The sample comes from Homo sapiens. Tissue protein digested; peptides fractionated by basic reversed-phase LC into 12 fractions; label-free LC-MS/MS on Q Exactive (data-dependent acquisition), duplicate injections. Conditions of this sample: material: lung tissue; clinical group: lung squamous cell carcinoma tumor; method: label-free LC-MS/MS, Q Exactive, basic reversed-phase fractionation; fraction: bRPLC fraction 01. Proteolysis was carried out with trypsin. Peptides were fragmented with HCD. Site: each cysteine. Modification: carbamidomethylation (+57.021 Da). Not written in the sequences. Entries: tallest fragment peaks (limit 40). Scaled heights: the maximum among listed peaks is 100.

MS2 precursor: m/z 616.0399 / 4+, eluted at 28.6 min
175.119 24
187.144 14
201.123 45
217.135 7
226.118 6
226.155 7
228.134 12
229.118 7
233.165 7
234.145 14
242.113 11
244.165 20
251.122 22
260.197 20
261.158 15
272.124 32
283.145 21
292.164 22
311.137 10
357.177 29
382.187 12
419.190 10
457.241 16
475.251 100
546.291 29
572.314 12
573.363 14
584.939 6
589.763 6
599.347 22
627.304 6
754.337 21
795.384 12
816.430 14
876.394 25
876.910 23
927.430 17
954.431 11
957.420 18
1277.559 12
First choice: (+43.01)-DIFYKPFHGDIQCGGHAPGSSK
ID confidence: 90%
Mods: carbamylation on the N-terminus
Theoretical neutral mass: 2460.1281 Da
From protein: Plexin-B2 (PLXNB2, O15031)
Position in protein: 339-360
Protein's organism: Homo sapiens
Observed mass: 2460.130 Da
Residues whose order the peaks leave open: D1-I2, P6-F7, H8-Q12, C13-H16, P18-S20, S21-K22
Assignments: internal-APG 226.118, y2 234.145, internal-PGS 242.113, b2 272.124, internal-DIQ 357.177, internal-PFH 382.187, b3 419.190, y5-H2O 457.241, y5 475.251, y6 546.291, y18³⁺ 627.304, y15²⁺ 754.337, y17²⁺ 876.394, y10 957.420